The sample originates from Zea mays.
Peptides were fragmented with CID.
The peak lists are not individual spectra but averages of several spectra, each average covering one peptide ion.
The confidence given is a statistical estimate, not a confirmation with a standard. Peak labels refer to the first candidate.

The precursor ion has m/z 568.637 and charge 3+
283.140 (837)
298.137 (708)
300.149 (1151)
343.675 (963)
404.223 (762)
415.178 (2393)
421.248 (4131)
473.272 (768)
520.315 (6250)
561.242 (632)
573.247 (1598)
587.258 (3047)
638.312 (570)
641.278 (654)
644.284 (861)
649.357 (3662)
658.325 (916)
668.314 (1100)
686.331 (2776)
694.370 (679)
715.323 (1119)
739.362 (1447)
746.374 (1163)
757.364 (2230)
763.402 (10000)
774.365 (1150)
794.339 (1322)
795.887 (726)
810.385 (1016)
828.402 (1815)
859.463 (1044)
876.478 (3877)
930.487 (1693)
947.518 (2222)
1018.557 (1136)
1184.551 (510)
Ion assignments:
421.248,y3 +FVR
520.315,y4 +V
649.357,y5 +E
763.402,y6 +N
876.478,y7 +L
947.518,y8 +A
1018.557,y9 +A
587.258,b6
686.331,b7 +V
757.364,b8 +A
828.402,b9 +A
1184.551,b12 +LNE
404.223,y3-17
746.374,y6-17
859.463,y7-17
930.487,y8-17
668.314,b7-18
739.362,b8-18
810.385,b9-18
658.325,a7
300.149,internal EGI
415.178,internal EGID
Peptide call: TAEGIDVAALNEVFVR
P(correct): 0.99
Mods: none; Calculated monoisotopic mass: 1702.8890 Da; Share of listed intensity explained: 81%; Bonds covered: 8 of 15